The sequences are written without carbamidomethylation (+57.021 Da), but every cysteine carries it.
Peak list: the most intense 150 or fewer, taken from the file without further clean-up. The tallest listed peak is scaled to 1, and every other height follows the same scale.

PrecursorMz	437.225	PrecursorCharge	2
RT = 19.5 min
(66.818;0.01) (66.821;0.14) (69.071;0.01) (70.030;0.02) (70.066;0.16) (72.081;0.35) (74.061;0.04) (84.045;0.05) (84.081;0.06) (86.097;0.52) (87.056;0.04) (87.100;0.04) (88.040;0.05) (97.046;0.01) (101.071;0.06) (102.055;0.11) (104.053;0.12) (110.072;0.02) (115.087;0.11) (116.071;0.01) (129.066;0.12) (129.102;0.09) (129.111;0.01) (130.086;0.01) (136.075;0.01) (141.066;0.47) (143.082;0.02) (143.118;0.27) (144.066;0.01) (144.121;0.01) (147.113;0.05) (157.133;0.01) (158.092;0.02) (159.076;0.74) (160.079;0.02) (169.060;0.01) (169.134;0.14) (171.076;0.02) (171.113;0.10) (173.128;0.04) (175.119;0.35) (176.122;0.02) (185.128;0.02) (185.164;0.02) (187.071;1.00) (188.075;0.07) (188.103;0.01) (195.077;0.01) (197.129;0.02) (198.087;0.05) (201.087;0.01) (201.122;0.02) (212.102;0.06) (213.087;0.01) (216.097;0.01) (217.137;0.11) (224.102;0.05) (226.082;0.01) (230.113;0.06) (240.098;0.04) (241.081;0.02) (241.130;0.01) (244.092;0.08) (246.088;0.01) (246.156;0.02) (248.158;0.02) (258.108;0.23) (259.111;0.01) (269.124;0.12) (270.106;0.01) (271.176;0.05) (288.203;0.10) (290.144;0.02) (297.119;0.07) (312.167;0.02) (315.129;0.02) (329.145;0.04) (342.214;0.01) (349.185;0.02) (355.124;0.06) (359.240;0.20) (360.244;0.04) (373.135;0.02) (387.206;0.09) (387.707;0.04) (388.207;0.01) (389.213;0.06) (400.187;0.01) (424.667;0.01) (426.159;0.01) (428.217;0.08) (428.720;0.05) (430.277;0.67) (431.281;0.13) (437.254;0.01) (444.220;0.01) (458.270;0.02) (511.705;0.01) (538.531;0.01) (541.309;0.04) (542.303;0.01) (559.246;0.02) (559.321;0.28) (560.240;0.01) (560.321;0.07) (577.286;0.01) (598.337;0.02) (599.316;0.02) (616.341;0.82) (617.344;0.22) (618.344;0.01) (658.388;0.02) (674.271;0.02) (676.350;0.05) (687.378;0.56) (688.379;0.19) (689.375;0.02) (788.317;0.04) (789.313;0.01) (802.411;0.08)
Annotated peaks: 175.119 [y1 +R]; 288.203 [y2 +L]; 359.240 [y3 +A]; 430.277 [y4 +A]; 559.321 [y5 +E]; 616.341 [y6 +G]; 687.378 [y7 +A]; 802.411 [y8 +D]; 187.071 [b2 +AD]; 258.108 [b3 +A]; 315.129 [b4 +G]; 158.092 [y1-17]; 271.176 [y2-17]; 342.214 [y3-17]; 541.309 [y5-18]; 598.337 [y6-18]; 599.316 [y6-17]; 169.060 [b2-18]; 240.098 [b3-18]; 297.119 [b4-18]; 426.159 [b5-18]; 159.076 [a2]; 230.113 [a3]; 428.217 [p-18^2]; 101.071 [int AG-28]; 115.087 [int AA-28]; 129.066 [int AG]; 143.082 [int AA]; 157.133 [int AL-28]; 185.128 [int AL]; 201.087 [int EA]; 244.092 [int DAG]; 329.145 [int AGEA]; 373.135 [int DAGE]; 84.045 [E-18 immonium]; 86.097 [L/I immonium]; 88.040 [D immonium]; 102.055 [E immonium]; 87.100 [L/I immonium isotope]; 160.079 [a2 isotope]; 176.122 [y1 isotope]; 188.075 [b2 isotope]; 259.111 [b3 isotope]; 360.244 [y3 isotope]; 428.720 [p-18^2 isotope]; 431.281 [y4 isotope]; 560.321 [y5 isotope]; 617.344 [y6 isotope]; 618.344 [y6 2nd isotope]; 688.379 [y7 isotope]
Ranked matches:
- ADAGEAALR (99%)
Modified residues: none
Elemental formula: C35H60N12O14
Explained intensity: 69%
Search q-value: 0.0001
Taxon: Giardia intestinalis

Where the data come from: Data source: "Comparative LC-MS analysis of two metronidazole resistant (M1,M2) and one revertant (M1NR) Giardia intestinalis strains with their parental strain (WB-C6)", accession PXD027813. Species of origin: Giardia lamblia ATCC 50803. Conditions of this sample: material: trophozoite cells; medium: TYI-S-33; strain: WB-C6; genotype: parental, metronidazole sensitive. The peptides come from proteins digested with trypsin. The instrument in this experiment was Q Exactive Plus; ions were fragmented by HCD.